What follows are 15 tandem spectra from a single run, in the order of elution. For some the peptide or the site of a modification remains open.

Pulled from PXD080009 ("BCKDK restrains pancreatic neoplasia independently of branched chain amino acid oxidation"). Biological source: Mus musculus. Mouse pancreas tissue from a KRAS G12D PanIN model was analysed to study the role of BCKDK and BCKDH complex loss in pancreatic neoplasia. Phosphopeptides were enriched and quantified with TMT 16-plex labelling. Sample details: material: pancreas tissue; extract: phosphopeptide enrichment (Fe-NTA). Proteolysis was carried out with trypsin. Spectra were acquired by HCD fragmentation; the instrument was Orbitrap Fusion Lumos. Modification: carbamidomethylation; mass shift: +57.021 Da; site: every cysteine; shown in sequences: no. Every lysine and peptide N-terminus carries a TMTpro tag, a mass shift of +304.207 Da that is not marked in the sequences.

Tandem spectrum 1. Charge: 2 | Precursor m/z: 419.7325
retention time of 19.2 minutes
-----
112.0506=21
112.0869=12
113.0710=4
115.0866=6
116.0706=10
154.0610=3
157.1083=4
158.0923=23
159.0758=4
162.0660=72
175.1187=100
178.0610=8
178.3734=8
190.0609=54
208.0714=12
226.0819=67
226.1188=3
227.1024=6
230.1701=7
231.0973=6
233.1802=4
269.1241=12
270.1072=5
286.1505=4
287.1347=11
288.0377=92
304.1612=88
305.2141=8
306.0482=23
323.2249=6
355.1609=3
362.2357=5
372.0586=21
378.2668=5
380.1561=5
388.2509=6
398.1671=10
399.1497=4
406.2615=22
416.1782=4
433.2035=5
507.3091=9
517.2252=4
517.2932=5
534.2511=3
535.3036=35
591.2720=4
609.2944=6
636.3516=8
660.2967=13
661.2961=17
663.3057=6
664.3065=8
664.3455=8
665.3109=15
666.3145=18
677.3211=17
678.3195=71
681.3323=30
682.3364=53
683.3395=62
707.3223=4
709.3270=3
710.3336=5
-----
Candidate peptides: unassigned

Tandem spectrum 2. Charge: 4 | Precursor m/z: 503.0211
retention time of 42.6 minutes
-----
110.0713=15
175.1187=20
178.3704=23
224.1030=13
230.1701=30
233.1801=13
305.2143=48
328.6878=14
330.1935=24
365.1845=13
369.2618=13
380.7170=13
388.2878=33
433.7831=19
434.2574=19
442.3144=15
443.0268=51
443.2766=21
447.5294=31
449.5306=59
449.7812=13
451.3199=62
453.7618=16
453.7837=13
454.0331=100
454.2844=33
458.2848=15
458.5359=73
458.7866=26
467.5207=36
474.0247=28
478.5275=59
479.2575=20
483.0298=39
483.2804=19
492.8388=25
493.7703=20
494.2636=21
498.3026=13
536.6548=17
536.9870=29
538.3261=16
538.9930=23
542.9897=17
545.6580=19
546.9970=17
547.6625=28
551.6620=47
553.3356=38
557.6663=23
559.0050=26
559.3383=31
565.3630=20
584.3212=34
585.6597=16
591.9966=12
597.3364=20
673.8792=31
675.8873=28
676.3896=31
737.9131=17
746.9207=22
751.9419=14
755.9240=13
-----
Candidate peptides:
  ERS[Phospho]TS[Phospho]TKK (low, 50%)
  ERS[Phospho]T[Phospho]STKK (very low, 5%)
  ERS[Phospho]TST[Phospho]KK (very low, 5%)
Same sequence; the site is what is uncertain.
Peak annotations, taking the likeliest candidate: y1 = 451.3199, y2(2+) = 442.3144, y3(2+) = 492.8388, b1 = 434.2574, b3-H3PO4(2+) = 330.1935, b4-H3PO4(2+) = 380.7170, prec-H3PO4(4+) = 478.5275, intact tag = 305.2143

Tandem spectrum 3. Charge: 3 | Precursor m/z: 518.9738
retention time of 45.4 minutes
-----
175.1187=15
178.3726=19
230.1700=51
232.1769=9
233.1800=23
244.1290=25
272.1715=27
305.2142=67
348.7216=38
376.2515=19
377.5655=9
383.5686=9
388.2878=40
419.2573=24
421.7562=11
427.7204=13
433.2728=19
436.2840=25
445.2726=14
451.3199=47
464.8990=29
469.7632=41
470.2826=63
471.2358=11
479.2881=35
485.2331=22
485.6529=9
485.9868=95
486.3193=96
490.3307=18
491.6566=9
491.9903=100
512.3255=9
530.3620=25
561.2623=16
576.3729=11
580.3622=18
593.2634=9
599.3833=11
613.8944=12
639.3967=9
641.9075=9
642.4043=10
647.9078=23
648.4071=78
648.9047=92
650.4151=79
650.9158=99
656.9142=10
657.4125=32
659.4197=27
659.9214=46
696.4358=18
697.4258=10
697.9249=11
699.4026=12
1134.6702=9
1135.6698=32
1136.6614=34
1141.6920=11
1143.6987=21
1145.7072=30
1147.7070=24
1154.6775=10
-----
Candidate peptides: none found

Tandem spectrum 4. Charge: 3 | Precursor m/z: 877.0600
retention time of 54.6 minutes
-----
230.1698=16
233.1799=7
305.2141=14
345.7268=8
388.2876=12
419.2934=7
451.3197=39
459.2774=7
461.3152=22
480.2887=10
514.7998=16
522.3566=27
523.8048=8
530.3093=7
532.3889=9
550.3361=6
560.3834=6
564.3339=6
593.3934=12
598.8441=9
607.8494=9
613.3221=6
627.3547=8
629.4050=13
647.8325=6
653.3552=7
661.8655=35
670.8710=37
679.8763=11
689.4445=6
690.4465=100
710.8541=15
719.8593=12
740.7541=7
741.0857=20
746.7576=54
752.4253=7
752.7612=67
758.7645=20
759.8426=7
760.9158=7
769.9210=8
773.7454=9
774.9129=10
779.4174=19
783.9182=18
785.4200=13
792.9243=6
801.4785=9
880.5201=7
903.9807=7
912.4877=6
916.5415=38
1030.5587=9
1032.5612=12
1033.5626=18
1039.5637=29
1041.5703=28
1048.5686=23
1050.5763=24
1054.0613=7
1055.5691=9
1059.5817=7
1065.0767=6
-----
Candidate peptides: no confident match

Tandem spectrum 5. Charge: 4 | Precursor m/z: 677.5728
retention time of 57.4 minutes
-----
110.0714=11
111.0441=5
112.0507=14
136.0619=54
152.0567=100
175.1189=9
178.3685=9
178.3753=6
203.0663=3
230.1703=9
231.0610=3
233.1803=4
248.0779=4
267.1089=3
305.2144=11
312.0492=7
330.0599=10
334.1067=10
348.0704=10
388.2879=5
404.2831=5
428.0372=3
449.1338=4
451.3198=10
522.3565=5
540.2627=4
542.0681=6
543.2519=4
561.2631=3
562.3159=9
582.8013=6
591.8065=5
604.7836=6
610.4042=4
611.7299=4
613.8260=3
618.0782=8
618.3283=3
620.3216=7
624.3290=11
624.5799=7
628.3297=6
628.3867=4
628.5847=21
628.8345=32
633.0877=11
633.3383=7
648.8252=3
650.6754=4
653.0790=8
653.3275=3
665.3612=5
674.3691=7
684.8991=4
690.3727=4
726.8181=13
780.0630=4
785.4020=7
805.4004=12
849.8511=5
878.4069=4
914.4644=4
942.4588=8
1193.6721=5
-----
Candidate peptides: none found

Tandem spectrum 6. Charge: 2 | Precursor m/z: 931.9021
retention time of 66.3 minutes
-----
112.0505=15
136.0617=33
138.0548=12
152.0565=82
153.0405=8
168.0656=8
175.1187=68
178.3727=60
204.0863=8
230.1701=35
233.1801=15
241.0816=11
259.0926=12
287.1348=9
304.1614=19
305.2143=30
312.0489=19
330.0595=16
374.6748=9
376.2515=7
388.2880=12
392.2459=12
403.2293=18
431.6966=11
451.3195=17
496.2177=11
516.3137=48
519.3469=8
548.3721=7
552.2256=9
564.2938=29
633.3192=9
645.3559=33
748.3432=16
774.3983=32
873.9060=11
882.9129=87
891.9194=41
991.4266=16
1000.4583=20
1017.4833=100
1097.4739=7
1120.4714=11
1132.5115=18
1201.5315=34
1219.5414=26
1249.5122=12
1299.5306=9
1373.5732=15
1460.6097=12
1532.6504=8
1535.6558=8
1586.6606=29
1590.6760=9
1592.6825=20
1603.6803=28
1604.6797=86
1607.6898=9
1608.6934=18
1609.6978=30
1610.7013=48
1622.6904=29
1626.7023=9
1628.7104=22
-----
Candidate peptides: not identified

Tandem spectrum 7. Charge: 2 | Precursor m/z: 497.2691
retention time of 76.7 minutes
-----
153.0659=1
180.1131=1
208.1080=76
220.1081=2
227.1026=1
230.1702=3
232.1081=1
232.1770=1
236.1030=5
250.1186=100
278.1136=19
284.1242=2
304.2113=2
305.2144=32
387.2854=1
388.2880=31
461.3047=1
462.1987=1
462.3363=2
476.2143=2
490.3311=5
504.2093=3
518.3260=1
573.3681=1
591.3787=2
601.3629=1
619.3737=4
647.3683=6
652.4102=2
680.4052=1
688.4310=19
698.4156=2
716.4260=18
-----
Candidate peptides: no confident match

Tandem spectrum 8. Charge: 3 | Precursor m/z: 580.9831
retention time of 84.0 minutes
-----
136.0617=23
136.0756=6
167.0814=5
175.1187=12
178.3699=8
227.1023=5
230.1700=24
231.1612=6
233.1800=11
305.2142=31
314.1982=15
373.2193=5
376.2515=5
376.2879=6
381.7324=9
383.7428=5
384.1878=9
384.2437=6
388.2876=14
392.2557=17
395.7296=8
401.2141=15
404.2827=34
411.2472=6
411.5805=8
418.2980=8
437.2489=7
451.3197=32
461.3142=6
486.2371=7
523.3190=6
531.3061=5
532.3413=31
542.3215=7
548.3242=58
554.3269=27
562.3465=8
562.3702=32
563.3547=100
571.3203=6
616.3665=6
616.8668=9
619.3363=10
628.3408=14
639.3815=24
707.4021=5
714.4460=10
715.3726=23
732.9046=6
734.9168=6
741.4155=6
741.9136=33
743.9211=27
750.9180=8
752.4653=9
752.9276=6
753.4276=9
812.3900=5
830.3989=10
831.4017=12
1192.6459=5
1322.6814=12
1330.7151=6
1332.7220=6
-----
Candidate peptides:
  RPS[Phospho]YTLGMK (high, 95%)
Peak annotations: y1 = 451.3197, y3 = 639.3815, y4 = 752.4653, b1 = 461.3142, b1(2+) = 231.1612, b3-H3PO4(2+) = 314.1982, b4-H3PO4(2+) = 395.7296, b5-H2O(2+) = 486.2371, b7-H3PO4(2+) = 531.3061, b8-H3PO4 = 1192.6459, prec-H3PO4(3+) = 548.3242, immonium Y = 136.0756, intact tag = 305.2142

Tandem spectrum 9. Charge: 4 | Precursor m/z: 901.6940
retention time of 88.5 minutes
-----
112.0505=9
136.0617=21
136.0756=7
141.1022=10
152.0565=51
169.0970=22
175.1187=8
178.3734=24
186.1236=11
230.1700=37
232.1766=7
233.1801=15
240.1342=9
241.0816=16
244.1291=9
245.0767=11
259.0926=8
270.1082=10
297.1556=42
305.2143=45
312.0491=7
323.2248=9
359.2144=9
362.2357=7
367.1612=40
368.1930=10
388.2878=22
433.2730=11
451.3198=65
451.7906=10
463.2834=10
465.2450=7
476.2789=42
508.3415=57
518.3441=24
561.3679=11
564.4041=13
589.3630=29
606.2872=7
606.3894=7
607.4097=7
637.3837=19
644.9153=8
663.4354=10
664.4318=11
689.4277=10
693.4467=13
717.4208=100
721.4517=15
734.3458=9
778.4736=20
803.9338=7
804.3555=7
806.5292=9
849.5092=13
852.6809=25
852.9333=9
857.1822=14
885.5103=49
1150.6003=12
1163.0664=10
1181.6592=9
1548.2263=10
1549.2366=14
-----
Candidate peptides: unidentified

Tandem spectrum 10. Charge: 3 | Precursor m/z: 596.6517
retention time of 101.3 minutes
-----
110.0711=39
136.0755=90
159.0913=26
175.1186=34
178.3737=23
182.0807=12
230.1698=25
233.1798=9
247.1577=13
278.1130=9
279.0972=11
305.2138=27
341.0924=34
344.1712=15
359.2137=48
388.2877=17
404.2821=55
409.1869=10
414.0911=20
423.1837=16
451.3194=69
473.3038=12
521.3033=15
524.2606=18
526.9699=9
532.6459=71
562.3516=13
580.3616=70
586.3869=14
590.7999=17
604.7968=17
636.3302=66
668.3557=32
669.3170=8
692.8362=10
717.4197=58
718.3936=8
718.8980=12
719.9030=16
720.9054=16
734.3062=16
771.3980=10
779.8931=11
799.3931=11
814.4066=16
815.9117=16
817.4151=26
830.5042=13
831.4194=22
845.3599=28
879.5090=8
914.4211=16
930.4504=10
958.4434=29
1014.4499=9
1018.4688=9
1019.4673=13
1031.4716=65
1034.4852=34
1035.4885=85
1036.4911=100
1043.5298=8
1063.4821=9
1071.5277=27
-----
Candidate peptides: no confident match

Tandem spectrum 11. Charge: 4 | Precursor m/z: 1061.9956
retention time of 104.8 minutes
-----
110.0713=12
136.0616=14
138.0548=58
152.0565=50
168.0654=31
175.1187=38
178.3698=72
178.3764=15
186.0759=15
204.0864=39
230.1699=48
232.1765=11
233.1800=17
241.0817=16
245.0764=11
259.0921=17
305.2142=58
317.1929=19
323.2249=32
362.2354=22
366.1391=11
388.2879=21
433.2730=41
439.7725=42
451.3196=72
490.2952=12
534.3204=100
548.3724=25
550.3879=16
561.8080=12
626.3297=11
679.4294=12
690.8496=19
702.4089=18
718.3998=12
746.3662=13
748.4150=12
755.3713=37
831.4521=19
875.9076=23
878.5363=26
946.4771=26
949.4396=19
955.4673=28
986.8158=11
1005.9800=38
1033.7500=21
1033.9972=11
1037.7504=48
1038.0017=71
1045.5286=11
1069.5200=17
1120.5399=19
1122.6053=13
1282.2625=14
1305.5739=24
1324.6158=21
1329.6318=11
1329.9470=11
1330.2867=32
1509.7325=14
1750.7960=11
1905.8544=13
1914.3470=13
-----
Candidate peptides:
  SQDPDPM[Oxidation]ATDASPM[Oxidation]AINMTPTVEQEEGEGEEAVK (very low, 25%)
  SQDPDPM[Oxidation]ATDASPMAINM[Oxidation]TPTVEQEEGEGEEAVK (very low, 25%)
  SQDPDPMATDASPM[Oxidation]AINM[Oxidation]TPTVEQEEGEGEEAVK (very low, 10%)
Same sequence; the site is what is uncertain.
Peak annotations, taking the likeliest candidate: y1 = 451.3196, y2 = 550.3879, y8 = 1122.6053, y8(2+) = 561.8080, y9(2+) = 626.3297, y10(2+) = 690.8496, y11-NH3(2+) = 746.3662, intact tag = 305.2142

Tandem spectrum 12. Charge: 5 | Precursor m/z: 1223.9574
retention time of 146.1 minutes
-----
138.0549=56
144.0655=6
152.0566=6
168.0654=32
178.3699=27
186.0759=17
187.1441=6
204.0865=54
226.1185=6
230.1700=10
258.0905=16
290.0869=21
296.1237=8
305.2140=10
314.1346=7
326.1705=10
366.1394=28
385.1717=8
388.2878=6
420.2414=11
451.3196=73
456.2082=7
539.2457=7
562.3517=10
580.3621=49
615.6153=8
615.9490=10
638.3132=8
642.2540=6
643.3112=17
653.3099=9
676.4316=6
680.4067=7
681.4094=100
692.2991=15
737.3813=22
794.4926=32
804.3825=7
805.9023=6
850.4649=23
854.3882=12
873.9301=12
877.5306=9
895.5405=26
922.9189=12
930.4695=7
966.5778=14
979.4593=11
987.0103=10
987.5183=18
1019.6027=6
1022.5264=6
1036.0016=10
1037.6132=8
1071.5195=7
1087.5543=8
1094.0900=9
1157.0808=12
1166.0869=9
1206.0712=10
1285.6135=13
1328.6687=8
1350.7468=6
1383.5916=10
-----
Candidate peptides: no peptide assigned

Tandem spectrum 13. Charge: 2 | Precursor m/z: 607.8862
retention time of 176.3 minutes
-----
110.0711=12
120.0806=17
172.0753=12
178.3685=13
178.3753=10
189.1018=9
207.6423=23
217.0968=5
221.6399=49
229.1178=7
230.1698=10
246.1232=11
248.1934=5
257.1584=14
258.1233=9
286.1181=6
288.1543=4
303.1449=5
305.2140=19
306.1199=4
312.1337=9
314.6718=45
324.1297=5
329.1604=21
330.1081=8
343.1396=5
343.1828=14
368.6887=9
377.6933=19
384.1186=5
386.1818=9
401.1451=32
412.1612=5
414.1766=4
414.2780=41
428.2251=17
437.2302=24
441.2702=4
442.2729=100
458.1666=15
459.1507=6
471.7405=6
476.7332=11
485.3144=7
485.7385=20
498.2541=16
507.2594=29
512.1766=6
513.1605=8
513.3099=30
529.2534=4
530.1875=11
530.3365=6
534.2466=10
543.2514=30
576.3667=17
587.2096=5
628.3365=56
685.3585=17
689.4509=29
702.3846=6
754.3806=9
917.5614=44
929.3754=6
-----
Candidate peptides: unidentified

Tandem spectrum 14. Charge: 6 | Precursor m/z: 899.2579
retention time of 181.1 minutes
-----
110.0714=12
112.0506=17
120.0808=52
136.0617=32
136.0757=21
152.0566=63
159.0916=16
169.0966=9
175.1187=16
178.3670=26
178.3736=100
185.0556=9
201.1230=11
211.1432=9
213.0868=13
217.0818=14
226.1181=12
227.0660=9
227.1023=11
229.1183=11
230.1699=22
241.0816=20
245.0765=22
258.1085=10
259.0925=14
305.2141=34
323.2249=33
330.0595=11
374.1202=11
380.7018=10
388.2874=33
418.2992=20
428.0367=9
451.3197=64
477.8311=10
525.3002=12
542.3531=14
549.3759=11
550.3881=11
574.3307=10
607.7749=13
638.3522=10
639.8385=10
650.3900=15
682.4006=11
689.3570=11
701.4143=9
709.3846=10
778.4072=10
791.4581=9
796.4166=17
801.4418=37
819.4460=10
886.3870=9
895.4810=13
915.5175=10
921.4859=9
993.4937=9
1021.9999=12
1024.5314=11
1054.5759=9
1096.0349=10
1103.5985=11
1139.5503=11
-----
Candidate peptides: no confident match

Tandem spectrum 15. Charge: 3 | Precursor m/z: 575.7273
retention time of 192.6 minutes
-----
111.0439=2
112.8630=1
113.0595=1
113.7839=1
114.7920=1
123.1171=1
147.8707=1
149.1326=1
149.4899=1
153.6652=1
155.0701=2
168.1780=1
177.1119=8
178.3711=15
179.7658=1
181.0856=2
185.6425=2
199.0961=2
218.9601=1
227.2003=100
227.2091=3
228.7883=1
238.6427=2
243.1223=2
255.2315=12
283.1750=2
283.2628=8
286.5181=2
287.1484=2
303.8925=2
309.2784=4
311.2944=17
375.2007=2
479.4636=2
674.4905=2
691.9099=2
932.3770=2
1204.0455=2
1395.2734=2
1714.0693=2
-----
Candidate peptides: none found